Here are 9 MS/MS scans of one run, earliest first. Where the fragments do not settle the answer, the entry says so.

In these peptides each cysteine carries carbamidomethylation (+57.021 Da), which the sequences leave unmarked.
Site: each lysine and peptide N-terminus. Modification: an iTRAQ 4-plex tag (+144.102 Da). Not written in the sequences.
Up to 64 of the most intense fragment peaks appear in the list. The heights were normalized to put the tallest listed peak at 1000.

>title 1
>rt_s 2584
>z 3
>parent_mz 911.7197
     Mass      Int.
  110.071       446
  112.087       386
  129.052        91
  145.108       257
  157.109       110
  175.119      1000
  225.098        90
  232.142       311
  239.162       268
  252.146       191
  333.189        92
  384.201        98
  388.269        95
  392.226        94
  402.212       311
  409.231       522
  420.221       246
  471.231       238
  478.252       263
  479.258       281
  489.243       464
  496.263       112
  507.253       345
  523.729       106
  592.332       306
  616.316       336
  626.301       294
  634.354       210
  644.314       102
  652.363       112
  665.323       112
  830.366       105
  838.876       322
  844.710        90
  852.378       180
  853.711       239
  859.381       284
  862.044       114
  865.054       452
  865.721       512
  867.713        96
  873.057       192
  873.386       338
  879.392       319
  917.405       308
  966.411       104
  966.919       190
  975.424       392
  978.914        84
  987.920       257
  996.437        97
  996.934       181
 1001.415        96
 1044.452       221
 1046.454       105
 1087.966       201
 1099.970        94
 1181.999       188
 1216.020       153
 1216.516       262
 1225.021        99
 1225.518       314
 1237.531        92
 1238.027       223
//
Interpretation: STSSHGTDEMESSSYRDRS[+79.9663]PHR [outside chance] / STSSHGTDEMESS[+79.9663]SYRDRSPHR [outside chance] / STSSHGTDEMESSS[+79.9663]YRDRSPHR [outside chance] / STSSHGTDEMES[+79.9663]SSYRDRSPHR [outside chance]
Same sequence; the site is what is uncertain.
Taxon: Mus musculus
Peak labels, assuming the first:
m/z 175.12: y1
m/z 409.23: y3
m/z 232.14: b1
m/z 333.19: b2
m/z 420.22: b3
m/z 507.25: b4
m/z 644.31: b5
m/z 917.41: b8
m/z 1046.45: b9
m/z 523.73: b9++
m/z 1001.42: b17++
m/z 157.11: y1-H2O
m/z 478.25: y4-H3PO4
m/z 634.35: y5-H3PO4
m/z 665.32: y11-H3PO4++
m/z 996.44: y17-H3PO4++
m/z 402.21: b3-H2O
m/z 489.24: b4-H2O
m/z 626.30: b5-H2O
m/z 392.23: a3
m/z 479.26: a4
m/z 616.32: a5
m/z 110.07: immonium H
m/z 112.09: immonium R-NH3
m/z 145.11: whole tag
m/z 996.93: y17-H3PO4++ 13C

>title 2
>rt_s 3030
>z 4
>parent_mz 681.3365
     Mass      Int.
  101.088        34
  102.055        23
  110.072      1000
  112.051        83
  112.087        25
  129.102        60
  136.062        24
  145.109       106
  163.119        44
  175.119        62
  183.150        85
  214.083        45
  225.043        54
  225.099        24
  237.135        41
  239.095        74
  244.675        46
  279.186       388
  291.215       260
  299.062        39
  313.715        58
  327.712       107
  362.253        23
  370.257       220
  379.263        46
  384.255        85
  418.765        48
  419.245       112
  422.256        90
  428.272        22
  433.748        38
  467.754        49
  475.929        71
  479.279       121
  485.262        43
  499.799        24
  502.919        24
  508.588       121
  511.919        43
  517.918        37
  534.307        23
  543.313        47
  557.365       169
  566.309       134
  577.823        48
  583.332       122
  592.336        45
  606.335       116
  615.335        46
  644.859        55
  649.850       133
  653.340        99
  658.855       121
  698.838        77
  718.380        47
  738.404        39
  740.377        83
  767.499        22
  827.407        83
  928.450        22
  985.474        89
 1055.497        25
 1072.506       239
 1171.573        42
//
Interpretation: AKS[+79.9663]PISSGSSGSHVSGTSSSSGMK [secure]
Modifications: phosphorylation on S3
Taxon: Mus musculus
Residues the ladder does not order: A1-K2, S3-H13
Peak labels:
m/z 291.22: y1
m/z 422.26: y2
m/z 479.28: y3
m/z 566.31: y4
m/z 653.34: y5
m/z 740.38: y6
m/z 827.41: y7
m/z 928.45: y8
m/z 985.47: y9
m/z 1072.51: y10
m/z 1171.57: y11
m/z 244.68: b2++
m/z 517.92: b13+++
m/z 557.37: b3-H3PO4
m/z 279.19: b3-H3PO4++
m/z 327.71: b4-H3PO4++
m/z 767.50: b5-H3PO4
m/z 384.26: b5-H3PO4++
m/z 467.75: b6-H2O++
m/z 499.80: b8-H3PO4++
m/z 543.31: b9-H3PO4++
m/z 615.34: b11-H3PO4++
m/z 658.86: b12-H3PO4++
m/z 698.84: b12-H2O++
m/z 225.10: internal-SH
m/z 237.14: internal-HV
m/z 110.07: immonium H
m/z 145.11: whole tag

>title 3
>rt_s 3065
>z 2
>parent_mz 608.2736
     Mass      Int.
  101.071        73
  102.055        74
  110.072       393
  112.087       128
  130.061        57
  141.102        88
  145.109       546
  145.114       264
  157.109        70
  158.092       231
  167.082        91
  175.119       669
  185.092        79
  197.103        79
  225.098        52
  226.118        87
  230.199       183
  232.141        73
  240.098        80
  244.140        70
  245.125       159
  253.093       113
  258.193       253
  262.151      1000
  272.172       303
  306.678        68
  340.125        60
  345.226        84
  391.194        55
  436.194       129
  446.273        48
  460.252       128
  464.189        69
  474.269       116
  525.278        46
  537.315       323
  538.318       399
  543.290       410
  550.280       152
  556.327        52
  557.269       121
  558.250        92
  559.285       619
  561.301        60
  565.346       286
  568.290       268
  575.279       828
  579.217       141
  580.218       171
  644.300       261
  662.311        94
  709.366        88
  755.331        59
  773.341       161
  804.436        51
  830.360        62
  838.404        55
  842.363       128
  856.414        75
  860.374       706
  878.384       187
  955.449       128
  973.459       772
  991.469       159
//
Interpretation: LSES[+79.9663]PSESR [secure]
Modifications: phosphorylation on S4
Taxon: Mus musculus
Residues the ladder does not order: P5-S6
Peak labels:
m/z 175.12: y1
m/z 262.15: y2
m/z 391.19: y3
m/z 575.28: y5
m/z 258.19: b1
m/z 345.23: b2
m/z 474.27: b3
m/z 157.11: y1-H2O
m/z 158.09: y1-NH3
m/z 244.14: y2-H2O
m/z 245.13: y2-NH3
m/z 557.27: y5-H2O
m/z 558.25: y5-NH3
m/z 644.30: y6-H3PO4
m/z 773.34: y7-H3PO4
m/z 860.37: y8-H3PO4
m/z 543.29: b4-H3PO4
m/z 856.41: b7-H3PO4
m/z 230.20: a1
m/z 446.27: a3
m/z 559.29: prec-H3PO4++
m/z 167.08: internal-PS-H2O
m/z 185.09: internal-PS
m/z 102.06: immonium E
m/z 112.09: immonium R-NH3
m/z 145.11: whole tag

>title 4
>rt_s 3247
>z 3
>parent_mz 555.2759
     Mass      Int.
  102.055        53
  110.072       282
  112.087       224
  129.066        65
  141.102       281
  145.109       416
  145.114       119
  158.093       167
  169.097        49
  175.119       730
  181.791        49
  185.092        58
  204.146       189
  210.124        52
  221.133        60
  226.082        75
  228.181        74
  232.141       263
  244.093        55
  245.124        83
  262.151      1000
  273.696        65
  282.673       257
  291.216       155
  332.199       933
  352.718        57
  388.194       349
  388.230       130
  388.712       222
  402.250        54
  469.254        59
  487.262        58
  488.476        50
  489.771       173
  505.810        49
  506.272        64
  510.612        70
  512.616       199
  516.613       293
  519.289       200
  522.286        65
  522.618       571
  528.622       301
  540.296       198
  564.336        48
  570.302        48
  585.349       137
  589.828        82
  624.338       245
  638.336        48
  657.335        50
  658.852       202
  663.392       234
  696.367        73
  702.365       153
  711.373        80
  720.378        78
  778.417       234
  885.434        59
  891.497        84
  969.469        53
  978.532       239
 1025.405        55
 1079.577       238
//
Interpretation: SSS[+79.9663]VTSIDKESR [favoured] / SS[+79.9663]SVTSIDKESR [outside chance]
Same sequence; the site is what is uncertain.
Taxon: Mus musculus
Peak labels, assuming the first:
m/z 175.12: y1
m/z 262.15: y2
m/z 663.39: y4
m/z 332.20: y4++
m/z 778.42: y5
m/z 891.50: y6
m/z 978.53: y7
m/z 489.77: y7++
m/z 1079.58: y8
m/z 540.30: y8++
m/z 589.83: y9++
m/z 232.14: b1
m/z 158.09: y1-NH3
m/z 245.12: y2-NH3
m/z 624.34: y10-H3PO4++
m/z 388.19: b3-H3PO4
m/z 487.26: b4-H3PO4
m/z 696.37: b11-H3PO4++
m/z 204.15: a1
m/z 522.62: prec-H3PO4+++
m/z 388.23: internal-DK
m/z 402.25: internal-KE
m/z 102.06: immonium E
m/z 112.09: immonium R-NH3
m/z 145.11: whole tag

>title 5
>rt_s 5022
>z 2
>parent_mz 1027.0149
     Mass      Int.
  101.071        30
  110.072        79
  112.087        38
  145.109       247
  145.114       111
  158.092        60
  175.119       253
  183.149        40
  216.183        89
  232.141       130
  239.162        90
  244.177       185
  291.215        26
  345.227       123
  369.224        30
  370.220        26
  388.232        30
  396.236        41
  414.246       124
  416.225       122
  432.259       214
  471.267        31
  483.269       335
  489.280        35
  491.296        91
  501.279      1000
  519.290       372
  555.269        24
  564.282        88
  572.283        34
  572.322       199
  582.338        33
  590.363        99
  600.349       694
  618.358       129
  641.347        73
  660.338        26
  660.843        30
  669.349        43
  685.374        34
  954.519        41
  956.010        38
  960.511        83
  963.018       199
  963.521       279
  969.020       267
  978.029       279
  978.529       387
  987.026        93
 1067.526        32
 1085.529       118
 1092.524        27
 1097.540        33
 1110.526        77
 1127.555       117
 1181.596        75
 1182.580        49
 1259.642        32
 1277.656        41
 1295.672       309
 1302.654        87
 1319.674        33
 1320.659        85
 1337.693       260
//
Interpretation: VTSSVPLPSGGTSS[+79.9663]PSRGR [probable] / VTSSVPLPSGGTSSPS[+79.9663]RGR [outside chance]
Same sequence; the site is what is uncertain.
Modifications: phosphorylation on S14
Taxon: Mus musculus
Residues the ladder does not order: P6-S14, P15-R17
Peak labels, assuming the first:
m/z 175.12: y1
m/z 232.14: y2
m/z 572.32: y5
m/z 244.18: b1
m/z 345.23: b2
m/z 432.26: b3
m/z 519.29: b4
m/z 618.36: b5
m/z 158.09: y1-NH3
m/z 641.35: y6-H3PO4
m/z 1127.56: y12-H3PO4
m/z 564.28: y12-H3PO4++
m/z 1337.69: y14-H3PO4
m/z 669.35: y14-H3PO4++
m/z 414.25: b3-H2O
m/z 501.28: b4-H2O
m/z 600.35: b5-H2O
m/z 216.18: a1
m/z 491.30: a4
m/z 590.36: a5
m/z 978.03: prec-H3PO4++
m/z 112.09: immonium R-NH3
m/z 145.11: whole tag
m/z 978.53: prec-H3PO4++ 13C

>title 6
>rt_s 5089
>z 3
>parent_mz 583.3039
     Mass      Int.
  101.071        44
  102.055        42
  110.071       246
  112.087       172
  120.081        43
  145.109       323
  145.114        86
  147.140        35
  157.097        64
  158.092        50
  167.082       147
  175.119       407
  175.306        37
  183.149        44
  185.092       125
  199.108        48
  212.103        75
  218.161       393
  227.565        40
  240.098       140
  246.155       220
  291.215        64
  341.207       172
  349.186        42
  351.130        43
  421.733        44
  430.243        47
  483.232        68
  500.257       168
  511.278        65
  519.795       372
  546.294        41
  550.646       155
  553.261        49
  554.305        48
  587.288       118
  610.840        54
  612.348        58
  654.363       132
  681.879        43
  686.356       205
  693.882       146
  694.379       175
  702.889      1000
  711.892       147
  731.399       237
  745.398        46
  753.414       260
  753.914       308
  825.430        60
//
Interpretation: TPSIS[+79.9663]PVRVSPNNR [secure]
Modifications: phosphorylation on S5
Taxon: Mus musculus
Residues the ladder does not order: P2-S3, I4-S5, P6-V7, P11-N13
Peak labels:
m/z 175.12: y1
m/z 500.26: y4
m/z 587.29: y5
m/z 686.36: y6
m/z 421.73: y7++
m/z 519.80: y9++
m/z 246.16: b1
m/z 430.24: b3
m/z 158.09: y1-NH3
m/z 483.23: y4-NH3
m/z 825.43: y7-NH3
m/z 511.28: y9-NH3++
m/z 554.31: y10-H3PO4++
m/z 610.84: y11-H3PO4++
m/z 654.36: y12-H3PO4++
m/z 702.89: y13-H3PO4++
m/z 612.35: b5-H3PO4
m/z 218.16: a1
m/z 550.65: prec-H3PO4+++
m/z 157.10: internal-PS-CO
m/z 167.08: internal-PS-H2O
m/z 185.09: internal-PS
m/z 212.10: internal-PN
m/z 112.09: immonium R-NH3
m/z 145.11: whole tag

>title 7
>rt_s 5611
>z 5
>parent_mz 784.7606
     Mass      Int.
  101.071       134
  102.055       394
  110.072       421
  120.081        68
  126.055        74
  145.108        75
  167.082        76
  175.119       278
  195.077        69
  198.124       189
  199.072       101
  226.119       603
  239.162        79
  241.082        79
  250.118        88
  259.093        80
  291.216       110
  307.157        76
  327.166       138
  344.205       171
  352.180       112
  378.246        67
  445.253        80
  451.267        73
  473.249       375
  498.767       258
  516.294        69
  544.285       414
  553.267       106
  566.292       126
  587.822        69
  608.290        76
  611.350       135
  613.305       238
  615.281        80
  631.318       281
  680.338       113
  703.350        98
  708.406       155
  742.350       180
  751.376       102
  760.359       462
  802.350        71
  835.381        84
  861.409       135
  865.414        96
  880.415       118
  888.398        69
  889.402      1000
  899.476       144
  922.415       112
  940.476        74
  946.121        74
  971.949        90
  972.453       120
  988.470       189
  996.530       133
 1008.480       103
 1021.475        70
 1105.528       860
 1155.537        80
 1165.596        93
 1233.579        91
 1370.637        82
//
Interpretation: AGAEASEEVPQTSLSSARPGT[+79.9663]PSDHQPQEATQFER [outside chance] / AGAEASEEVPQTS[+79.9663]LSSARPGTPSDHQPQEATQFER [outside chance] / AGAEASEEVPQTSLS[+79.9663]SARPGTPSDHQPQEATQFER [outside chance] / AGAEASEEVPQTSLSS[+79.9663]ARPGTPSDHQPQEATQFER [outside chance]
Same sequence; the site is what is uncertain.
Peak labels, assuming the first:
m/z 175.12: y1
m/z 226.12: y3++
m/z 680.34: y5
m/z 751.38: y6
m/z 880.42: y7
m/z 1008.48: y8
m/z 1105.53: y9
m/z 553.27: y9++
m/z 1233.58: y10
m/z 1370.64: y11
m/z 835.38: y14++
m/z 344.21: b3
m/z 473.25: b4
m/z 544.29: b5
m/z 631.32: b6
m/z 760.36: b7
m/z 889.40: b8
m/z 988.47: b9
m/z 608.29: y10-H2O++
m/z 613.31: b6-H2O
m/z 742.35: b7-H2O
m/z 445.25: a4
m/z 516.29: a5
m/z 861.41: a8
m/z 241.08: internal-EE-H2O
m/z 259.09: internal-EE
m/z 327.17: internal-PQT
m/z 101.07: immonium Q
m/z 102.06: immonium E
m/z 110.07: immonium H
m/z 120.08: immonium F
m/z 145.11: whole tag

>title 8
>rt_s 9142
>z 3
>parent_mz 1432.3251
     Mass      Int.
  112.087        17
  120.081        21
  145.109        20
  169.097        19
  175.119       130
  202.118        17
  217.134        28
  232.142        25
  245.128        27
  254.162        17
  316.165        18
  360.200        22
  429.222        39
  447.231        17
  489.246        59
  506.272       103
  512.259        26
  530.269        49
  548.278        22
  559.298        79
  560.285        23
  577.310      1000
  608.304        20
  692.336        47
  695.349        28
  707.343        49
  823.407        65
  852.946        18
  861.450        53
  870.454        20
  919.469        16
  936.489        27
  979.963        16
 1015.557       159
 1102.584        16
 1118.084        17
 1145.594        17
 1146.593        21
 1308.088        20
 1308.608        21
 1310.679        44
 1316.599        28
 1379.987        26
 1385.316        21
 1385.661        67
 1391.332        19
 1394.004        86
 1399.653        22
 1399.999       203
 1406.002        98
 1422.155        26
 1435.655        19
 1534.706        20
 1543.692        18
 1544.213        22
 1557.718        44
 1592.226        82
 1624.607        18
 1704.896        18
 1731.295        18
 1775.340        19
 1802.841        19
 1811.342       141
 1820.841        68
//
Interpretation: SQSTFQLYSEAEREASWSEDRPGTPES[+79.9663]PLLDAPFSR [favoured] / SQSTFQLYSEAEREASWSEDRPGT[+79.9663]PESPLLDAPFSR [outside chance]
Same sequence; the site is what is uncertain.
Taxon: Mus musculus
Peak labels, assuming the first:
m/z 175.12: y1
m/z 506.27: y4
m/z 577.31: y5
m/z 692.34: y6
m/z 1015.56: y9
m/z 232.14: b1
m/z 360.20: b2
m/z 447.23: b3
m/z 548.28: b4
m/z 695.35: b5
m/z 823.41: b6
m/z 936.49: b7
m/z 979.96: b16++
m/z 1316.60: b21++
m/z 245.13: y2-NH3
m/z 489.25: y4-NH3
m/z 559.30: y5-H2O
m/z 560.29: y5-NH3
m/z 1310.68: y12-H3PO4
m/z 1802.84: y16-NH3
m/z 861.45: y16-H3PO4++
m/z 429.22: b3-H2O
m/z 530.27: b4-H2O
m/z 919.47: b7-NH3
m/z 1308.09: b21-NH3++
m/z 1435.66: b24-NH3++
m/z 169.10: internal-AP
m/z 254.16: internal-RP
m/z 316.17: internal-APF
m/z 112.09: immonium R-NH3
m/z 120.08: immonium F
m/z 145.11: whole tag

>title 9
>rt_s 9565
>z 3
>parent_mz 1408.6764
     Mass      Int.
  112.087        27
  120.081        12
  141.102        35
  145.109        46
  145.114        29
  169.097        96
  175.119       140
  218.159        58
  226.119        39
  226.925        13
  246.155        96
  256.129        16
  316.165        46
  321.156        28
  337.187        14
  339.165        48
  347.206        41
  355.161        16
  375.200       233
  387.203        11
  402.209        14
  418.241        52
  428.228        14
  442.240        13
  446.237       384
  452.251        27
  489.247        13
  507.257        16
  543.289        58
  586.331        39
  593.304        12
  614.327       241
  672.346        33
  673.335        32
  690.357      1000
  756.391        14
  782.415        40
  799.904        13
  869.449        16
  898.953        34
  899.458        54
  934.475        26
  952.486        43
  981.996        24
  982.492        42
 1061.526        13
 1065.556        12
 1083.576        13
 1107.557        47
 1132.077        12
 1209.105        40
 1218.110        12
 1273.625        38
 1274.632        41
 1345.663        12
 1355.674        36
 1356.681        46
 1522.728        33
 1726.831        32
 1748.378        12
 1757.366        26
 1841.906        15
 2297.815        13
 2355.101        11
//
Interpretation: TEAPAPASTIPQESWPGPTTPS[+79.9663]PTSRPPWAVDPAFAER [favoured]
Peak labels:
m/z 175.12: y1
m/z 593.30: y5
m/z 690.36: y6
m/z 1355.67: y12
m/z 756.39: y13++
m/z 799.90: y14++
m/z 898.95: y16++
m/z 246.16: b1
m/z 375.20: b2
m/z 446.24: b3
m/z 543.29: b4
m/z 614.33: b5
m/z 782.42: b7
m/z 869.45: b8
m/z 1083.58: b10
m/z 672.35: y6-H2O
m/z 673.34: y6-NH3
m/z 982.00: y18-H3PO4++
m/z 428.23: b3-H2O
m/z 952.49: b9-H2O
m/z 218.16: a1
m/z 347.21: a2
m/z 418.24: a3
m/z 586.33: a5
m/z 141.10: internal-AP-CO
m/z 169.10: internal-AP
m/z 226.12: internal-PQ
m/z 256.13: internal-PAS
m/z 316.17: internal-PAF
m/z 337.19: internal-APAP
m/z 355.16: internal-PQE
m/z 387.20: internal-PAFA
m/z 442.24: internal-PTSR
m/z 112.09: immonium R-NH3
m/z 120.08: immonium F
m/z 145.11: whole tag
m/z 899.46: y16++ 13C
m/z 982.49: y18-H3PO4++ 13C
m/z 1356.68: y12 13C

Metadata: The biological source of the sample is Mus musculus. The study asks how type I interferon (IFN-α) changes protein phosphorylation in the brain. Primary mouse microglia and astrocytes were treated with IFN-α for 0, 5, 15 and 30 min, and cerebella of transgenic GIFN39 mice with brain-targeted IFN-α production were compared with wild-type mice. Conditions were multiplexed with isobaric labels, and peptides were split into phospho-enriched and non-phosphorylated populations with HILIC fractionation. Sample conditions: material: primary astrocytes; extract: singly phosphorylated peptides; fraction: 2. The enzyme used for digestion was trypsin. The mass spectrometer used for acquisition was Q Exactive.